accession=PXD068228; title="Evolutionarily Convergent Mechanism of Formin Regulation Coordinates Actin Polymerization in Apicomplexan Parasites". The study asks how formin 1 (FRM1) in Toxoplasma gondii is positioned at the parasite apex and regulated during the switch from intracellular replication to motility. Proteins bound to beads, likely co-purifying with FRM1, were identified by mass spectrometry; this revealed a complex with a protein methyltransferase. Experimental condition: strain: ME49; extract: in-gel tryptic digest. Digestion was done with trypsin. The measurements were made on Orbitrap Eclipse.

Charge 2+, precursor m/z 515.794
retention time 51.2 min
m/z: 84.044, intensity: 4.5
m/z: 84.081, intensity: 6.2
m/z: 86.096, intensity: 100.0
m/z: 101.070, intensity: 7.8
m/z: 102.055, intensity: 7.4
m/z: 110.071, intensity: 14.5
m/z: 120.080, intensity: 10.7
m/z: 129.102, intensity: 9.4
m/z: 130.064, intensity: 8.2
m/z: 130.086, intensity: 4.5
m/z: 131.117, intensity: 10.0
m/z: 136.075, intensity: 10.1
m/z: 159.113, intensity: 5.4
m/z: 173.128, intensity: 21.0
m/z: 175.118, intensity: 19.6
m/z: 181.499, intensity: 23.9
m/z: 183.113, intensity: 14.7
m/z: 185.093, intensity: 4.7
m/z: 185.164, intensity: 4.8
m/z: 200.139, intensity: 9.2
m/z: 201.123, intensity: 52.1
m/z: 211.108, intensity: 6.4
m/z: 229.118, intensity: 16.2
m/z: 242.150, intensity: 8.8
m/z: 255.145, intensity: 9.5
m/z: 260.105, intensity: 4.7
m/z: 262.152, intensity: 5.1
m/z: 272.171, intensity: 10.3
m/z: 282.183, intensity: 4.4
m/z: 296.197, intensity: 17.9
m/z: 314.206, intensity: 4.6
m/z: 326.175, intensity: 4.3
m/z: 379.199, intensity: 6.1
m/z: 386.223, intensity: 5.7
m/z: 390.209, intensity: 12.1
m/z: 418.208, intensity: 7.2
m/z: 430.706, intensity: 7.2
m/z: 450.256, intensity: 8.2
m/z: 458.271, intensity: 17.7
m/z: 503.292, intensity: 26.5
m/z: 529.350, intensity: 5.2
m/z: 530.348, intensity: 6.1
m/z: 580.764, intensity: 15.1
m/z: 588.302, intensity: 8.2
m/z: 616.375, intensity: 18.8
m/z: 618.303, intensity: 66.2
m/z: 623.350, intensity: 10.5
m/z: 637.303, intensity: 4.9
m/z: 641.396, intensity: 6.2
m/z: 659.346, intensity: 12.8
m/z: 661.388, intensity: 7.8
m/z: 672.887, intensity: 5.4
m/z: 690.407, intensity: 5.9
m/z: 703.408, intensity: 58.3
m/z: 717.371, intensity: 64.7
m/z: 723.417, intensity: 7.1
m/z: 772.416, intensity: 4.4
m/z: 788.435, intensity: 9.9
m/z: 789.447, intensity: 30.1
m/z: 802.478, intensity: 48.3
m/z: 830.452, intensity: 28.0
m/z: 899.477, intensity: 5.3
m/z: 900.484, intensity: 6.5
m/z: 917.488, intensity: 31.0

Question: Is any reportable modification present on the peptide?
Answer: Affirmative: carbamidomethylation on C5.

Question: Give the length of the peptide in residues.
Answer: Peptide length = 9 residues.

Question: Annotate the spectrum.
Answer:
- 175.118: y(1)
- 272.171: y(2)
- 458.271: y(4)
- 618.303: y(5)
- 717.371: y(6)
- 830.452: y(7)
- 917.488: y(8)
- 201.123: b(2)
- 314.206: b(3)
- 255.145: y(2)-NH3
- 899.477: y(8)-H2O
- 183.113: b(2)-H2O
- 296.197: b(3)-H2O
- 173.128: a(2)
- 260.105: internal-VC[Carbamidomethyl]
- 86.096: Imm-L/I

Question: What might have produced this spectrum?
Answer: LSIVC[Carbamidomethyl]SVPR
Reliability: 90%
Probably co-isolated: EVVSLLQSR, 2+, precursor 515.80. Ions: b(2) 229.118, y(2) 262.152, y(3) 390.209, y(4) 503.292, y(5) 616.375, y(6) 703.408, y(7) 802.478